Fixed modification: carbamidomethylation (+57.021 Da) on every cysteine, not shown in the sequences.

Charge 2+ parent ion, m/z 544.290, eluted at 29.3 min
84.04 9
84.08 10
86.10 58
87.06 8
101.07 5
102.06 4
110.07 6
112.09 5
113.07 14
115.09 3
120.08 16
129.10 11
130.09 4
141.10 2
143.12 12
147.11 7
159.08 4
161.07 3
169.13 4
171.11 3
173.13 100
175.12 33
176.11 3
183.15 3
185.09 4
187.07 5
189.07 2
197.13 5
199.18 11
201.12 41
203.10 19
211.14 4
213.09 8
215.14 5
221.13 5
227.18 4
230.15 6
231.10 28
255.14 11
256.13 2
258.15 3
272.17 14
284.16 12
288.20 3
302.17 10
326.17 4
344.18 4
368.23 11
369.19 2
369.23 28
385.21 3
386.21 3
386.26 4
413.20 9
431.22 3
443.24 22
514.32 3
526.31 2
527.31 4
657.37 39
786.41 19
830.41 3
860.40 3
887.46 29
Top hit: SLTELTGNPR
How sure: 99%
Calculated monoisotopic mass: 1086.5669 Da
Matched intensity: 70%
Cleavages seen: 7 of 9
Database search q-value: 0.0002
Protein: HTH-type transcriptional repressor CsqR (csqR, P32144)
Organism: Escherichia coli
Precursor neutral mass: 1086.565 Da
Peak assignments:
a2	173.13
immonium L/I	86.10
b2	201.12
y6	657.37
y1	175.12
y8	887.46
TE internal	231.10
y4	443.24
TE-CO internal	203.10
y7	786.41
y2	272.17
b3-H2O	284.16
y2-NH3	255.14
b3	302.17
b4-H2O	413.20
immonium E-H2O	84.04
TE-H2O internal	213.09
immonium N	87.06
immonium R-NH3	112.09
LT internal	215.14
LT-H2O internal	197.13
LTE internal	344.18
immonium E	102.06
TG internal	159.08
LTE-H2O internal	326.17
y3	386.21
b4	431.22
y3-NH3	369.19

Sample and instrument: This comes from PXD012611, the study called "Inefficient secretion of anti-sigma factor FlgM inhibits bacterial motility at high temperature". The sample was taken from Escherichia coli. Recorded for this sample: run type: fraction series; material: cells; pool: peptides of all growth temperatures (37°C and 42°C); extract: high pH reversed-phase peptide fraction. The protease here was trypsin. Which instrument? Q Exactive.